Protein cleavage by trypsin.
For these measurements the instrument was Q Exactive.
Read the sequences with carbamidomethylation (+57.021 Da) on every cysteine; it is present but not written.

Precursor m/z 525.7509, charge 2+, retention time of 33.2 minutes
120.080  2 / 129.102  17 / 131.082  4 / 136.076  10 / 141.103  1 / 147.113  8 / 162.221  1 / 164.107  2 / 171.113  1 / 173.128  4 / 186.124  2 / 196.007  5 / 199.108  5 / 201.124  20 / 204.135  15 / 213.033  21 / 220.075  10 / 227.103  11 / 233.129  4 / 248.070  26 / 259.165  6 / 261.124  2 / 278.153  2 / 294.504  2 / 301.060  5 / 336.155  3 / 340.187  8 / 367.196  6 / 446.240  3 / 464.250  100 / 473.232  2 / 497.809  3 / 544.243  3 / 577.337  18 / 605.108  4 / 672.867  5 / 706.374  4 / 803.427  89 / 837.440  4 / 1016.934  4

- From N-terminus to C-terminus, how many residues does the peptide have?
  Residues: 9.

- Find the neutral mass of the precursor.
  In daltons, 1049.487, from (m/z − 1.00728) × 2.

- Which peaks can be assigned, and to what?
  y1-H2O (129.10), immonium Y (136.08), y1 (147.11), y2-H2O (186.12), internal PE-CO (199.11), y2 (204.14), a2 (220.08), internal PE (227.10), internal PY-CO (233.13), b2 (248.07), internal PY (261.12), internal PEI (340.19), y3 (367.20), y4-H2O (446.24), y4 (464.25), y8-H2O^2+ (473.23), y5 (577.34), y6 (706.37), y7 (803.43)

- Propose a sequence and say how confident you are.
  SCPEIPYGK
How sure: secure, 99%
Also possible: none found

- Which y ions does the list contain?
  y1, y2, y3, y4, y5, y6 and y7.

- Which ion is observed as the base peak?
  m/z 464.250 is labelled y4, which refers to the last 4 residues (PYGK), charge 1+.